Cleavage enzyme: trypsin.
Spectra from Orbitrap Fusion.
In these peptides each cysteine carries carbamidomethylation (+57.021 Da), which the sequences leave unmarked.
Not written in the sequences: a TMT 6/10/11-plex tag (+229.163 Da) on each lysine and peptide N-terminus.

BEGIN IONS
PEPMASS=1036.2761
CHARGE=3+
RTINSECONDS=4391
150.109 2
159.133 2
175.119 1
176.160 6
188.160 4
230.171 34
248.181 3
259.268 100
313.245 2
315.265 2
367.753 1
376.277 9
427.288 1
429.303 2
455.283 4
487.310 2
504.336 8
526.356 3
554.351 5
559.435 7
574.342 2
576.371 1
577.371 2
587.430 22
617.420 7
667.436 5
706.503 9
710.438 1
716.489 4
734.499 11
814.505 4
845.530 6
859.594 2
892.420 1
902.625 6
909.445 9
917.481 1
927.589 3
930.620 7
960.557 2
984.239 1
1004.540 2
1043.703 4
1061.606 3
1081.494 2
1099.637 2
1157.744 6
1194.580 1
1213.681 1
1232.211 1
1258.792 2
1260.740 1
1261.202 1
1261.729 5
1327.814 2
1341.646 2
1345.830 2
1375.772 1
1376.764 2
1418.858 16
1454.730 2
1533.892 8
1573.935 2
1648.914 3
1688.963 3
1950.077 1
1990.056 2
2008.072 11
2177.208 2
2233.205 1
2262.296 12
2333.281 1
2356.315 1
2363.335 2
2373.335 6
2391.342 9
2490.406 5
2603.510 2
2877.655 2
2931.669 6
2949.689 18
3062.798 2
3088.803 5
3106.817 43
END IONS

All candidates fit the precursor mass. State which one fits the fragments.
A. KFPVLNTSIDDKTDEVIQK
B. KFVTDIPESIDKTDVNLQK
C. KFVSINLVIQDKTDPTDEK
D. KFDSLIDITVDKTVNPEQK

A, which is KFPVLNTSIDDKTDEVIQK.

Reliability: secure
Annotated peaks:
parent: 3106.817
cleaved tag: 230.171
b1: 587.430
y8: 1418.858
b14: 2262.296
b2: 734.499
a2: 706.503
b15: 2391.342
y1: 376.277
y9: 1533.892
y2: 504.336
b4: 930.620
y3: 617.420
a1: 559.435
y5: 845.530
b6: 1157.744
y17: 2373.335
a4: 902.625
b16: 2490.406
b5: 1043.703
y4: 716.489
y7: 1061.606
b11: 1688.963
y10: 1648.914
y15: 2177.208
b10: 1573.935
b17: 2603.510
y6: 960.557
a15: 2363.335
b7: 1258.792
b8-H2O: 1327.814
b8: 1345.830
internal-DKT: 574.342
y2-NH3: 487.310
y13: 1950.077
b2++: 367.753
y17-NH3: 2356.315